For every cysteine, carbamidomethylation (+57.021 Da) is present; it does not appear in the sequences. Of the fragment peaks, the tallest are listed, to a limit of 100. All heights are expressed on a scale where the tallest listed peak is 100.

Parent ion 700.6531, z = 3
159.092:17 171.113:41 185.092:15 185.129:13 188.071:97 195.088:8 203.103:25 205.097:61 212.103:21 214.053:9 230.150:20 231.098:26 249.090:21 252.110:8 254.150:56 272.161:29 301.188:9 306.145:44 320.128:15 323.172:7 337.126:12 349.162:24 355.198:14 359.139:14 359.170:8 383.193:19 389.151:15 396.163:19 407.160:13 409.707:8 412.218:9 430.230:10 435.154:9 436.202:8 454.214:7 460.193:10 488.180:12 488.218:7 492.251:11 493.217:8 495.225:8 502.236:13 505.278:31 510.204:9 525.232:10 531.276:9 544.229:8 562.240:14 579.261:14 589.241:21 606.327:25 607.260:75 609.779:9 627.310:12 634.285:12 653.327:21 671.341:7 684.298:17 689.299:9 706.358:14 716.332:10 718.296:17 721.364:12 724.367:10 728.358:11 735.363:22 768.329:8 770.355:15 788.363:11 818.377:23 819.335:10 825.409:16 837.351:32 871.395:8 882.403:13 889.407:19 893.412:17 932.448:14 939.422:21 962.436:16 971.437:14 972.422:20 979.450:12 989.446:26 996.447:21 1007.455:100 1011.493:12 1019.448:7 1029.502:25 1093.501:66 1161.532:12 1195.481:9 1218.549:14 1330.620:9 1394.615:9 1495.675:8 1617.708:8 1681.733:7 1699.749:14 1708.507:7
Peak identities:
y1 +W 205.097
y2 +T 306.145
y4 +KA 505.278
y5 +T 606.327
y6 +E 735.363
y7 +M(+15.99) 882.403
y8 +G 939.422
y9 +G 996.447
y10 +P 1093.501
y16 1699.749
b2 +GL 171.113
b3 +T 272.161
b9 893.412
b10 +N 1007.455
b12 +PG 1161.532
b13 +G 1218.549
b13²⁺ 609.779
y3-H2O 359.170
y9-CH4SO 932.448
y10-CH4SO 1029.502
y16-H2O 1681.733
b3-H2O 254.150
b4-H2O 383.193
b8-H2O 788.363
b10-H2O 989.446
b10-H2O²⁺ 495.225
internal PGG 212.103
internal TKA 301.188
internal PNH 349.162
internal PGGM(+15.99) 359.139
internal NHGS 396.163
internal ETKA 430.230
internal GM(+15.99)ET 435.154
internal PGGM(+15.99)E 488.180
internal PNHGS 493.217
internal PNHGSN 607.260
imm(W) 159.092
Putative peptide: GLTEPNHGSNPGGM(+15.99)ETKATW (99%)
Mods: oxidation on M14
Formula: C88H134N26O32S
Theoretical neutral mass: 2098.9378 Da
Error: -0.2 ppm
Share of listed intensity explained: 51%
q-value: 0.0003
Species: Caenorhabditis elegans
Precursor neutral mass: 2098.937 Da

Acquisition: Organism: Caenorhabditis elegans. Recorded for this sample: strain: syp-4::ha(ie29); gfp::cosa-1(meIs8); genotype: HA-tagged SYP-4, GFP-tagged COSA-1; material: meiotic nuclei from germline; time: young adult (48 hours after L1); medium: peptone-enriched nematode growth medium with E. coli OP50; treatment: bait: anti-HA antibody (SYP-4::HA); extract: anti-HA immunoprecipitation, in-gel digestion. Protein digestion was performed with chymotrypsin.